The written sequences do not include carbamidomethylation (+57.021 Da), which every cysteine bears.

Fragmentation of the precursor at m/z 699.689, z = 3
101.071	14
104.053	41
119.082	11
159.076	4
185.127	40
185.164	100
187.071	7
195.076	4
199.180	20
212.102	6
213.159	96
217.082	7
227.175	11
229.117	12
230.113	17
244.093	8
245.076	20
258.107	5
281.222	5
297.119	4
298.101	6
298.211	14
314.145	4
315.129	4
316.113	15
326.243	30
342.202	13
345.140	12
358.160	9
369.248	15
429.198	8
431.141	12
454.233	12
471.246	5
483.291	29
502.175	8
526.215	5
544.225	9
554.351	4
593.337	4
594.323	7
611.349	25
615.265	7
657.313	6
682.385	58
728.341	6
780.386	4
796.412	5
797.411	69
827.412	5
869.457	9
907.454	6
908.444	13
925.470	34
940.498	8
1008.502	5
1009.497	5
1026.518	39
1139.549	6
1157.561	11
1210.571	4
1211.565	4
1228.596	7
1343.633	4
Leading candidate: LVILDEADAMTQDAQNALR[+10.0083], very high, 99%
PTMs: a heavy SILAC label on R19; Molecular formula: C81[13C]6H147N21[15N]4O32S; Calculated monoisotopic mass: 2096.0447 Da; Intensity explained: 92%; Cleavages seen: 15 of 18; Protein: Replication factor C subunit 5 (RFC5, P40937); Species: Homo sapiens; Observed mass: 2096.045 Da; Stretches of unproven order: L1-V2, L4-D5, E6-A7
Matched peaks: 185.127 = y1; 298.211 = y2; 369.248 = y3; 483.291 = y4; 611.349 = y5; 682.385 = y6; 797.411 = y7; 925.470 = y8; 1026.518 = y9; 1157.561 = y10; 1228.596 = y11; 1343.633 = y12; 213.159 = b2; 326.243 = b3; 554.351 = b5; 869.457 = b8; 940.498 = b9; 594.323 = y5-17; 780.386 = y7-17; 907.454 = y8-18; 908.444 = y8-17; 454.233 = y8-18(2+); 1008.502 = y9-18; 1009.497 = y9-17; 1139.549 = y10-18; 1211.565 = y11-17; 185.164 = a2; 159.076 = int(AD-28); 187.071 = int(AD); 199.180 = int(IL-28); 212.102 = int(TQ-18); 217.082 = int(DE-28); 227.175 = int(IL); 229.117 = int(LD); 230.113 = int(TQ); 244.093 = int(QD); 245.076 = int(DE); 258.107 = int(ADA); 298.101 = int(DEA-18); 314.145 = int(AQN); 315.129 = int(QDA); 316.113 = int(DEA); 342.202 = int(ILD); 345.140 = int(TQD); 358.160 = int(LDE); 429.198 = int(LDEA); 431.141 = int(DEAD); 471.246 = int(ILDE); 101.071 = immonium Q; 104.053 = immonium M

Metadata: The sample under study is from Homo sapiens. Experimental condition: strain: HEK293T; material: nuclear extract pull-down; extract: mononucleosome pull-down, in-gel digest; bait: H2AK119ub1 mononucleosome and unmodified H2A mononucleosome mixed. Proteins were subjected to digestion with trypsin. Fragment spectra were generated by HCD and measured on Q Exactive.